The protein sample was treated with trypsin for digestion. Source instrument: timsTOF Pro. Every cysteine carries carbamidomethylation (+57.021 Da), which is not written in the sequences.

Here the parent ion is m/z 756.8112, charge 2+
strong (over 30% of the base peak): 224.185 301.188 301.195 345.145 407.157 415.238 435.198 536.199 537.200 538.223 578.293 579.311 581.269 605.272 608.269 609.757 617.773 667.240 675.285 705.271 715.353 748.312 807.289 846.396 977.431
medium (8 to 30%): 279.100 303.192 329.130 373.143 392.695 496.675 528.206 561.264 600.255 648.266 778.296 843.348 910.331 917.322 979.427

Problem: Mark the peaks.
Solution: 279.10 b2, 301.19 y3, 407.16 b3, 536.20 b4, 561.26 y5-NH3, 578.29 y5, 617.77 y10^2+, 667.24 b5, 675.29 y11^2+, 715.35 y6, 748.31 prec-NH3^2+, 846.40 y7, 917.32 b7-H2O, 977.43 y8

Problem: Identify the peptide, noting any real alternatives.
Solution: YDQEMMHYNPGK [firm, 99%]

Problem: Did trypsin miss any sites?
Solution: There are none.

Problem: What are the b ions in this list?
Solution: b2, b3, b4 and b5.

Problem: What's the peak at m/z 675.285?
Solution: m/z: 675.285 | Ion: y11^2+ | Description: the last 11 residues (DQEMMHYNPGK), charge 2+